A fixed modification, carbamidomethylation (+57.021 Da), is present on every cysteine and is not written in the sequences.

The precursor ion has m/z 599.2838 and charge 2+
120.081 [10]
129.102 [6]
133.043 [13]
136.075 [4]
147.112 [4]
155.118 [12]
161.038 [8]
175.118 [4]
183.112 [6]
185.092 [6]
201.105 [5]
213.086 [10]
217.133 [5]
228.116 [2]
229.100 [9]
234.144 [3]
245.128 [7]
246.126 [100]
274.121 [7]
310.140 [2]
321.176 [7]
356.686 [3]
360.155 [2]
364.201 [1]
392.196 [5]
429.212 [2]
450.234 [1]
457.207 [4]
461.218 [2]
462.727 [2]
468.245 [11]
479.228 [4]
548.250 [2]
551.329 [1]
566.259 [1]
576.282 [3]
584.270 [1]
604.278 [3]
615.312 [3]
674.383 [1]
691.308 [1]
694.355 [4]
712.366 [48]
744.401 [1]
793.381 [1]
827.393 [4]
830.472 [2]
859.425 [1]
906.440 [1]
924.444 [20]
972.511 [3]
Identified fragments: y1 147.112 | y2 234.144 | y3 321.176 | y4 468.245 | y5 615.312 | y6 712.366 | y6^2 356.686 | y7 827.393 | y8 924.444 | y8^2 462.727 | b2 274.121 | y1-H2O 129.102 | y4-H2O 450.234 | y6-H2O 694.355 | y8-H2O 906.440 | a1 133.043 | a2 246.126 | internal PD-CO 185.092 | internal PD 213.086 | internal PF-CO 217.133 | internal PF 245.128 | internal PDP 310.140 | internal DPF 360.155 | internal PFF 392.196 | internal PDPF 457.207 | internal PFFS 479.228 | internal PFFSS 566.259 | internal PDPFF 604.278 | internal PDPFFS 691.308 | imm. F 120.081
Candidate peptides:
#1 CLPDPFFSSK [firm, 99%]
Modifications: only the fixed ones
Theoretical neutral mass: 1196.5536 Da
Explained intensity: 81%
Bonds covered: 8 of 9
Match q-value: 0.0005
Source protein: Acetyl-CoA carboxylase 1 (ACACA, Q13085)
Residues: 868-877
Order not shown by the fragments: C1-L2

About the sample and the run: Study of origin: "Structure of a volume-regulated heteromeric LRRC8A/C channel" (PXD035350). Species in the dataset: Homo sapiens and Mus musculus. Digestion enzyme: trypsin. MS instrument: Orbitrap Exploris 480.